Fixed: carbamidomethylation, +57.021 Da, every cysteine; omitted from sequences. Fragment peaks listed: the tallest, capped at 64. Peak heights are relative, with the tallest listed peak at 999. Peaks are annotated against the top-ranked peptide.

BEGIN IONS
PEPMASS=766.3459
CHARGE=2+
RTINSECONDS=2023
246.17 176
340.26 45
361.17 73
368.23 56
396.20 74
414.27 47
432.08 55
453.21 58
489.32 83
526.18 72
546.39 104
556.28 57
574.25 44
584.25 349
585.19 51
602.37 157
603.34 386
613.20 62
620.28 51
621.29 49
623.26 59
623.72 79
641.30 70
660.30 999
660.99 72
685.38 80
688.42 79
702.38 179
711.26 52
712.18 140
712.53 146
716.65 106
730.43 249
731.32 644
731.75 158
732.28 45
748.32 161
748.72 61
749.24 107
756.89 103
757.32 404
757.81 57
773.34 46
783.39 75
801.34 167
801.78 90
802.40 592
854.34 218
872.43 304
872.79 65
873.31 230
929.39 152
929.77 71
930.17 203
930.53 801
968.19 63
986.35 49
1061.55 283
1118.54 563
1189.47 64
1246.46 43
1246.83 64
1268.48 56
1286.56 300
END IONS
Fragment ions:
y2: 246.17
y3: 361.17
y5: 489.32
y6: 546.39
y7: 603.34
y8: 660.30
y9: 731.32
y10: 802.40
y12: 930.53
y13: 1061.55
y14: 1118.54
y15: 1189.47
y16: 1246.46
y16 2+: 623.72
y17 2+: 688.42
b7: 602.37
b9: 730.43
b10: 801.34
b11: 872.43
b12: 929.39
b13: 986.35
b17: 1286.56
b5-H2O: 396.20
b6-H2O: 453.21
b7-H2O: 584.25
b8-H2O: 641.30
b10-H2O: 783.39
b11-H2O: 854.34
b17-H2O: 1268.48
a7: 574.25
a9: 702.38
a10: 773.34
precursor-H2O 2+: 757.32
b7-H2O M+1: 585.19
Proposed peptides: {"VGEGAGMGAAAGGGGADAR": "99%"}
Calculated monoisotopic mass: 1530.6845 Da
Bond coverage: 14 of 18
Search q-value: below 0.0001
Protein: SKI-interacting protein SKIP SNW domain-containing protein (AB1Y20_017145, A0AB34IAN8)
Protein positions: 493-511
Measured neutral mass: 1530.677 Da
Residues the ladder does not order: V1-G2, G8-A9, G15-A16, A18-R19

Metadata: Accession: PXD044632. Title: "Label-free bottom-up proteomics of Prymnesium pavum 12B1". The sample comes from Prymnesium parvum. Experimental condition: strain: 12B1; material: lyophilized cell pellet; extract: tryptic peptides (urea/SDS lysate). Proteolysis: trypsin. For these measurements the instrument was Orbitrap Fusion and fragmentation was done by CID. Fragments were measured at unit resolution, so match them within 0.5 m/z.